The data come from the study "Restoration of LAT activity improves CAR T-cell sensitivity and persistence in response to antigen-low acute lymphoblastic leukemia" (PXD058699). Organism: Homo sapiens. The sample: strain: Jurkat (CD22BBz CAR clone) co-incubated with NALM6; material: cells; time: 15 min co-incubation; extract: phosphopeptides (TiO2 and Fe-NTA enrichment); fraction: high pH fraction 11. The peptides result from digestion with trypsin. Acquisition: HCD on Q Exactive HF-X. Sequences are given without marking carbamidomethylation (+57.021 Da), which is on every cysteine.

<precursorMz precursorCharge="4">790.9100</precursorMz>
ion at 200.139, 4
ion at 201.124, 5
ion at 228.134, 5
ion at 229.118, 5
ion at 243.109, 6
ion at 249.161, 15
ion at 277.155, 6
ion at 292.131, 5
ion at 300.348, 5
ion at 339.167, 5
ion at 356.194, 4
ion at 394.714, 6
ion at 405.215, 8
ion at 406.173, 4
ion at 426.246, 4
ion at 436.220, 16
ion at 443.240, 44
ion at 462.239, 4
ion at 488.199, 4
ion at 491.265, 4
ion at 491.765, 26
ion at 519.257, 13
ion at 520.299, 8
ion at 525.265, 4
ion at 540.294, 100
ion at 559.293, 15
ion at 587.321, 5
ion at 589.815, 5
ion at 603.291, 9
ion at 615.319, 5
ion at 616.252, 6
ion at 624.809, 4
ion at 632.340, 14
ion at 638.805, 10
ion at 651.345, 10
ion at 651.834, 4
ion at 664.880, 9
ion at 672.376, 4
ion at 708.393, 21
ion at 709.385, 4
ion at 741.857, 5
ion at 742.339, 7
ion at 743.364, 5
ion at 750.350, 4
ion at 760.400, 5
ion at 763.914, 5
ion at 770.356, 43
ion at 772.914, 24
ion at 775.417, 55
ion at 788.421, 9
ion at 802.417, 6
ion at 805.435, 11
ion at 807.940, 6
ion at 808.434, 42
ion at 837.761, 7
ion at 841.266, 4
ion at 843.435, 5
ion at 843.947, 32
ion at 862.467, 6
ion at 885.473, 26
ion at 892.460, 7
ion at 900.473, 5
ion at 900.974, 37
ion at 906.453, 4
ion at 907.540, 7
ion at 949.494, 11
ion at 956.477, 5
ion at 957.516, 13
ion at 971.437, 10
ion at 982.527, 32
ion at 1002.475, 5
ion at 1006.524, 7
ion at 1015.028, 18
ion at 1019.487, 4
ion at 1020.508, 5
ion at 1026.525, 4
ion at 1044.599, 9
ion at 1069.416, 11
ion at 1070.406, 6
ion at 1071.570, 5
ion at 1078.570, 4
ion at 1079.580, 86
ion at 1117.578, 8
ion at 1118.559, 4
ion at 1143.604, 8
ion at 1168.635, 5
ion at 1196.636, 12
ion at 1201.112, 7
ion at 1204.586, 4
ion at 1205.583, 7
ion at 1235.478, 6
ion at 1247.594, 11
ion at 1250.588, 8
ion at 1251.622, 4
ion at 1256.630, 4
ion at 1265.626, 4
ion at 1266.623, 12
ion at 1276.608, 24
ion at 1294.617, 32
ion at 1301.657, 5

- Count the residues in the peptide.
  The peptide is 30 residues long.

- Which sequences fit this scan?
  1. IYQNIQDGSLDLNAAESGVQHK[Label:2H(4)]PSAPQGGR[Label:13C(6)] | 99%

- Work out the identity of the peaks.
  internal QGG = 243.109; a2 = 249.161; b2 = 277.155; internal QNI = 356.194; b3 = 405.215; internal YQN = 406.173; a4 = 491.265; b4 = 519.257; y5 = 520.299; b5-NH3 = 615.319; b5 = 632.340; y13^2 = 664.880; y14^2 = 708.393; b6 = 760.400; y15-H2O^2 = 763.914; y15^2 = 772.914; y8 = 775.417; y16^2 = 808.434; y17^2 = 843.947; y18-NH3^2 = 892.460; y18^2 = 900.974; y9 = 907.540; y19^2 = 957.516; y20-NH3^2 = 1006.524; y20^2 = 1015.028; b9 = 1019.487; y10 = 1044.599; y21^2 = 1071.570; y23^2 = 1143.604; y24^2 = 1201.112; b11 = 1247.594; y25-NH3^2 = 1256.630

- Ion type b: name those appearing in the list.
  b2, b3, b4, b5, b6, b9 and b11.

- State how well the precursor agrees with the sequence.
  Expected m/z 790.9058; deviation +5.3 ppm.